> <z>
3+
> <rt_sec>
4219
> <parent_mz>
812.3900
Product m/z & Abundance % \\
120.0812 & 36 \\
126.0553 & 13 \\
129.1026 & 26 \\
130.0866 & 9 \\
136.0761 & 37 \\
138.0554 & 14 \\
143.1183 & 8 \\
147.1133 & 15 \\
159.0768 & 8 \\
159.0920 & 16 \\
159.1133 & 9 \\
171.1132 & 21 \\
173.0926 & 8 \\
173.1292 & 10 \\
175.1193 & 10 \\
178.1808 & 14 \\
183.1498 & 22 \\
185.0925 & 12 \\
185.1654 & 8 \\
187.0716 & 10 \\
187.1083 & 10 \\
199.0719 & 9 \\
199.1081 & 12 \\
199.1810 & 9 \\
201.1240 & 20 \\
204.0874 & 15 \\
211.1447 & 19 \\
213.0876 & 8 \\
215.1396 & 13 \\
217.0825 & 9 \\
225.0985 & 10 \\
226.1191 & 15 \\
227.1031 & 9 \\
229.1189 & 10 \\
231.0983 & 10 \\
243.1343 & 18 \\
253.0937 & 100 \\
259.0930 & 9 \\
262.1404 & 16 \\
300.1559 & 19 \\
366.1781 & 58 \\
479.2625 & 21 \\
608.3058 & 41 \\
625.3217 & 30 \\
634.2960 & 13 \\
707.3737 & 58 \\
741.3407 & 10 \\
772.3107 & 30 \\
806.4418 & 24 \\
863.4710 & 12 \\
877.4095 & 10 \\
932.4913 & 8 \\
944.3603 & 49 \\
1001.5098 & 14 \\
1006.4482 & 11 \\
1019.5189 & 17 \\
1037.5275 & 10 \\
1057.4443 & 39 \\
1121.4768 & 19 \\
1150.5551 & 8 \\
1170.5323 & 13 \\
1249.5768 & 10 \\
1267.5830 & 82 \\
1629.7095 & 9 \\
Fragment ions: 147.1133 y(1) | 262.1404 y(2) | 772.3107 y(6) | 944.3603 y(8) | 1057.4443 y(9) | 1170.5323 y(10) | 1267.5830 y(11) | 634.2960 y(11)^2 | 1629.7095 y(15) | 253.0937 b(2) | 366.1781 b(3) | 479.2625 b(4) | 608.3058 b(5) | 707.3737 b(6) | 806.4418 b(7) | 863.4710 b(8) | 1037.5275 b(10) | 129.1026 y(1)-H2O | 130.0866 y(1)-NH3 | 1249.5768 y(11)-H2O | 932.4913 b(9)-H2O | 1019.5189 b(10)-H2O | 1150.5551 b(11)-H2O | 225.0985 a(2) | 143.1183 internal-IG-CO | 171.1132 internal-IG | 183.1498 internal-PL-CO | 201.1240 internal-Q(deam)V-CO | 211.1447 internal-PL | 215.1396 internal-IQ(deam)-CO | 229.1189 internal-Q(deam)V | 243.1343 internal-IQ(deam)
Suggested sequence: DHIIQ(deam)VVGSSMPLIGDHQ(deam)DEDK (0.99)
Mods: deamidation on Q5 and deamidation on Q18
Theoretical neutral mass: 2434.1322 Da
Intensity explained: 65%
Bonds covered: 15 of 21
From protein: Synapsin-1 (SYN1, P17599)
Location: 382-403
Taxon: Bos taurus
Precursor neutral mass: 2434.148 Da

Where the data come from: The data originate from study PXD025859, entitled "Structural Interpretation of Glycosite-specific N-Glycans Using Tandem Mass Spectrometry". Sample conditions: organism: Mus musculus; material: brain; treatment: sialidase. The digestion used trypsin. The spectra come from Orbitrap Fusion Lumos, and fragmentation was by HCD.